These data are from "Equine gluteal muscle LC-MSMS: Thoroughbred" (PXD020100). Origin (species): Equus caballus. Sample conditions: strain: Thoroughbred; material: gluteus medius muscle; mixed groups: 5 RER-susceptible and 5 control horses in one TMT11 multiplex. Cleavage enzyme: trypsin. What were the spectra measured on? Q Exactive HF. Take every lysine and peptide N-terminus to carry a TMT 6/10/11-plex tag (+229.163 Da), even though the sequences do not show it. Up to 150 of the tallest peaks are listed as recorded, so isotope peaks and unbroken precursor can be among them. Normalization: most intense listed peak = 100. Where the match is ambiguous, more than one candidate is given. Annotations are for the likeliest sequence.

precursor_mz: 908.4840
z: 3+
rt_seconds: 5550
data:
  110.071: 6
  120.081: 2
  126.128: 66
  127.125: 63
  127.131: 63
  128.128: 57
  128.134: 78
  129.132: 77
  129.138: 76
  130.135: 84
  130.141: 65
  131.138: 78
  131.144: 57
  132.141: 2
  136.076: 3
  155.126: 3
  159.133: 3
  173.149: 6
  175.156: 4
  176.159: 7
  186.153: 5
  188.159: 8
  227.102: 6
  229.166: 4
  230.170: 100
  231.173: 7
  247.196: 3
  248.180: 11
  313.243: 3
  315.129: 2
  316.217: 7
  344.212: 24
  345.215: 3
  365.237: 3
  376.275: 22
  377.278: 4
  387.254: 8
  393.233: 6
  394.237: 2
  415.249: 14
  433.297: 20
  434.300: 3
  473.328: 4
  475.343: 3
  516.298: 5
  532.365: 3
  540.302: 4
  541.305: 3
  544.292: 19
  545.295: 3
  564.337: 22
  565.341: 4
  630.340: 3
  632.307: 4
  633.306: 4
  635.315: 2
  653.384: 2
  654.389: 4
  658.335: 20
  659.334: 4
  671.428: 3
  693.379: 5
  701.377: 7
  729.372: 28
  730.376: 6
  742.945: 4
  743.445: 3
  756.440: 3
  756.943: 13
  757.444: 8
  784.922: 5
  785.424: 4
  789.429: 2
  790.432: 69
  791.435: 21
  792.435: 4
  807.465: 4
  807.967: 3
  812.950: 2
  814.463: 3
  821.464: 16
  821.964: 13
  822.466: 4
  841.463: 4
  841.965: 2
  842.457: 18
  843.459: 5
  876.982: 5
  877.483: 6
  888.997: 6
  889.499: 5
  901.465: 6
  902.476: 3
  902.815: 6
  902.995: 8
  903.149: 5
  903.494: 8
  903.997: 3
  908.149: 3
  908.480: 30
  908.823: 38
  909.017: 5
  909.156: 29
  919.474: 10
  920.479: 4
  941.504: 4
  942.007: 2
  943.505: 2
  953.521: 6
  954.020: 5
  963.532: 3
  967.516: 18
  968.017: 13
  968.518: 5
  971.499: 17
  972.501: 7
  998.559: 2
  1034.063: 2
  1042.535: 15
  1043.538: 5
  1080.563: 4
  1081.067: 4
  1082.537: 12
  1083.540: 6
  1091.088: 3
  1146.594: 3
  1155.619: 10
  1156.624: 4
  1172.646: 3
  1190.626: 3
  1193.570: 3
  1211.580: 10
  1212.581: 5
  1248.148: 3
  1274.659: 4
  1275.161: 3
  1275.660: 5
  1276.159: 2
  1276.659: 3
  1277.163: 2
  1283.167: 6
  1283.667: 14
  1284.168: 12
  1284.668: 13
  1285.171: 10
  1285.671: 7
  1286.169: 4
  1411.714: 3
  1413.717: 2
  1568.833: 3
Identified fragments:
376.275	y1 +K
433.297	y2 +G
564.337	y3 +M
693.379	y4 +E
790.432	y5 +P
919.474	y6 +E
1082.537	y7 +Y
1211.580	y8 +E
1568.833	y9 +K
784.922	y9^2
841.463	y10^2 +L
876.982	y11^2 +A
941.504	y12^2 +E
1190.626	y17^2
344.212	b1 +N
415.249	b2 +A
544.292	b3 +E
658.335	b4 +N
729.372	b5 +A
842.457	b6 +I
971.499	b7 +E
1042.535	b8 +A
1155.619	b9 +L
756.943	b10^2 +K
821.464	b11^2 +E
902.995	b12^2 +Y
967.516	b13^2 +E
1080.563	b15^2 +PE
901.465	y6-H2O
1193.570	y8-H2O
1146.594	y16-NH3^2
812.950	b11-NH3^2
316.217	a1
387.254	a2
516.298	a3
630.340	a4
701.377	a5
814.463	a6
943.505	a7
902.815	precursor-NH3^3
227.102	internal-EP
315.129	internal-AEN
671.428	internal-EALK
136.076	Imm-Y
230.170	whole tag
126.128	tag reporter
127.125	tag reporter
127.131	tag reporter
128.128	tag reporter
128.134	tag reporter
129.132	tag reporter
129.138	tag reporter
130.135	tag reporter
130.141	tag reporter
131.138	tag reporter
131.144	tag reporter
132.141	tag reporter M+1
231.173	whole tag M+1
345.215	b1 M+1
377.278	y1 M+1
434.300	y2 M+1
545.295	b3 M+1
565.341	y3 M+1
659.334	b4 M+1
730.376	b5 M+1
757.444	b10^2 M+1
785.424	y9^2 M+1
791.435	y5 M+1
792.435	y5 M+2
821.964	b11^2 M+1
822.466	b11^2 M+2
841.965	y10^2 M+1
843.459	b6 M+1
877.483	y11^2 M+1
902.476	y6-H2O M+1
903.149	precursor-NH3^3 M+1
903.494	b12^2 M+1
903.997	b12^2 M+2
920.479	y6 M+1
942.007	y12^2 M+1
968.017	b13^2 M+1
968.518	b13^2 M+2
972.501	b7 M+1
1043.538	b8 M+1
1081.067	b15^2 M+1
1083.540	y7 M+1
1156.624	b9 M+1
1212.581	y8 M+1
Sequences that fit:
#1 NAENAIEALKEYEPEMGK - firm, 99%
Formula: C111[13C]12H198N25[15N]3O38S | Monoisotopic mass: 2722.4456 Da | Intensity explained: 81% | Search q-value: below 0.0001 | Neutral mass: 2722.430 Da